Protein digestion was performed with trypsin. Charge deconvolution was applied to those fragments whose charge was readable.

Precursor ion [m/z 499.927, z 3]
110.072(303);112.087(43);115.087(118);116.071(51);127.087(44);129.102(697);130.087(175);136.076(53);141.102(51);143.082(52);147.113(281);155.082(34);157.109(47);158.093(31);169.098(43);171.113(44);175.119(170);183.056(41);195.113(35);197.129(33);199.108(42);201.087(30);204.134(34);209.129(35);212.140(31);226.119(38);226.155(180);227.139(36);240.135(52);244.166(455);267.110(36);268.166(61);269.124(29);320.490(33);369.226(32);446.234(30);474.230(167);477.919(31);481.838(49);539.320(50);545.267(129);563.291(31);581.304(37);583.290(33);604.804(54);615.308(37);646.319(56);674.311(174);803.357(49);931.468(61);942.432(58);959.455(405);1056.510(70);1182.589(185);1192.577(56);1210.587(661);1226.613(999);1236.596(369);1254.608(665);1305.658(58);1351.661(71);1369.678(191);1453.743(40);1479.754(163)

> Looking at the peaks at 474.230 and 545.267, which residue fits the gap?
Gap: 71.037 | Match: alanine (A) | Residue mass: 71.037

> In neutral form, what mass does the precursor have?
Neutral mass: 1496.759 Da; formula: (m/z − 1.00728) × 3.

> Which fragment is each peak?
[(147.113, "y1"), (244.166, "y2"), (539.320, "y5"), (474.230, "b4"), (545.267, "b5"), (674.311, "b6"), (803.357, "b7"), (959.455, "b8"), (1056.510, "b9"), (1254.608, "b11"), (1351.661, "b12"), (129.102, "y1-18"), (130.087, "y1-17"), (226.155, "y2-18"), (227.139, "y2-17"), (942.432, "b8-17"), (1236.596, "b11-18"), (446.234, "a4"), (646.319, "a6"), (1226.613, "a11"), (112.087, "imm(R-17)")]

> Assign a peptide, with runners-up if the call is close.
RTSEAEERPPTPK, firm, 99%

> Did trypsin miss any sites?
1, after R1.

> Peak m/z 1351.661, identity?
m/z 1351.661 represents b12, namely the first 12 residues (RTSEAEERPPTP), charge 1+.